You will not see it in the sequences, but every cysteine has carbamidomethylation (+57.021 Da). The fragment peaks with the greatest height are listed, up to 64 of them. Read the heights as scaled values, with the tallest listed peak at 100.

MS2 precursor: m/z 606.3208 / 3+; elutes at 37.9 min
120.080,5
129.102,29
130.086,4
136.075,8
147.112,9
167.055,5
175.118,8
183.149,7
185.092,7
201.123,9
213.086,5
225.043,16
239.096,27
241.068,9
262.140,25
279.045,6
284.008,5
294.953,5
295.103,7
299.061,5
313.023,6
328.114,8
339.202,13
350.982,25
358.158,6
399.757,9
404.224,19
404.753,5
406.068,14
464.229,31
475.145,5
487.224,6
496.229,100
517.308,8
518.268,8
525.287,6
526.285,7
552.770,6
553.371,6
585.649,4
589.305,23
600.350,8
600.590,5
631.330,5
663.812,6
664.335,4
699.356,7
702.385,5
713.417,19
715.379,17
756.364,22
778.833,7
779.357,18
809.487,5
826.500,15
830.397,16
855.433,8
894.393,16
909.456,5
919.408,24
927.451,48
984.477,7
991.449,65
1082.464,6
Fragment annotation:
* 175.118 = y1
* 183.149 = a2
* 328.114 = internal-PDD
* 404.224 = y3
* 404.753 = b8-H2O^2
* 464.229 = y8-CH4SO^2
* 475.145 = internal-PDDM(+15.99)
* 487.224 = y8-H2O^2
* 496.229 = y8^2
* 517.308 = y4
* 552.770 = y9^2
* 713.417 = b7
* 826.500 = b8
* 830.397 = y7-CH4SO
* 894.393 = y7
* 927.451 = y8-CH4SO
* 991.449 = y8
Match: PIKTATTLPDDM(+15.99)ITQR
Chance of being right: 0.99
Chemical formula: C77H133N21O27S
Precursor mass error: +0.3 ppm
Share of listed intensity explained: 45%
Bonds covered: 6 of 15
Species: Homo sapiens

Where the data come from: Material from Homo sapiens was analysed. Protease for the digest: trypsin. Precursor fragmentation: HCD.